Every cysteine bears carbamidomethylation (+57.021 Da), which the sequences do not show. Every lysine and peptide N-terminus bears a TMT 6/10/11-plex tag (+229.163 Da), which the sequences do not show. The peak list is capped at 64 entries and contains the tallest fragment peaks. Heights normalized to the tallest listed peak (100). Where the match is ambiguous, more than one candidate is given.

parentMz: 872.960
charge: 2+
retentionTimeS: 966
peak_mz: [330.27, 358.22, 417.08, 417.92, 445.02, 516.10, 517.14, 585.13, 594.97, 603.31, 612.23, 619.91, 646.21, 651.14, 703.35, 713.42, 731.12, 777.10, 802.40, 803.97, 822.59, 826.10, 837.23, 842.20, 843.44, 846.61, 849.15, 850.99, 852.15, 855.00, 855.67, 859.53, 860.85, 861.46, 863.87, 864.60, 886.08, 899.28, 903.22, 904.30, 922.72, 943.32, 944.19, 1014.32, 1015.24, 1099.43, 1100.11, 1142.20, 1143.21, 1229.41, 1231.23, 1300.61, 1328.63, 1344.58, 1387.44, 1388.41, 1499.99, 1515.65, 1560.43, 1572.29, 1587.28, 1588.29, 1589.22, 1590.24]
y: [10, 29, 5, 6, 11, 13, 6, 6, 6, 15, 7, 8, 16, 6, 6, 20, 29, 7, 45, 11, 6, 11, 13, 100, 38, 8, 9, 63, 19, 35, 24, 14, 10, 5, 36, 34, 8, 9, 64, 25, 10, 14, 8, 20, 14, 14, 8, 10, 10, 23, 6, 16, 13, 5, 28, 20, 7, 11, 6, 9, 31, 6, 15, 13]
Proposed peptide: QSASQATPVTQGQGR
How sure: confident
Also possible: -
Modifications: only the fixed ones | Elemental formula: C68[13C]4H122N23[15N]O26 | Intensity explained: 56% | Bonds covered: 9 of 14 | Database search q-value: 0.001 | Source protein: Synapsin-1 (Syn1, O88935) | Protein positions: 517-531 | Peptide ends: one end was not made by the enzyme | Stretches of unproven order: P8-V9, T10-Q11, G12-R15
Identified fragments: 646.21 (y6), 842.20 (y8), 943.32 (y9), 1014.32 (y10), 1142.20 (y11), 1229.41 (y12), 1300.61 (y13), 1387.44 (y14), 358.22 (b1), 445.02 (b2), 516.10 (b3), 603.31 (b4), 731.12 (b5), 802.40 (b6), 903.22 (b7), 1099.43 (b9), 1328.63 (b11), 585.13 (b4-H2O), 886.08 (b7-NH3), 703.35 (a5), 863.87 (parent-H2O++), 864.60 (parent-NH3++), 517.14 (b3 isotope), 904.30 (b7 isotope), 944.19 (y9 isotope), 1015.24 (y10 isotope), 1388.41 (y14 isotope)

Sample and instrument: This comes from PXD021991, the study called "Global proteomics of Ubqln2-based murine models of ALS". The study's record names Homo sapiens and Mus musculus. The study asks how loss or mutation of the proteasome shuttle UBQLN2, linked to familial ALS/FTD, changes the proteome of mouse neural tissue. This dataset is one TMT10-plex of hippocampus from Ubqln2 knockout and wild-type littermate male mice. It was split into 12 high-pH reversed-phase fractions, each analysed by SPS-MS3. Conditions of this sample: material: hippocampus; tmt channels: Ubqln2 knockout and wild type littermates mixed; method: TMT10-plex SPS-MS3, Orbitrap Fusion; fraction: 8. Protein cleavage by trypsin. Fragmentation was done with CID. The fragment scans are low resolution (about ±0.5 m/z).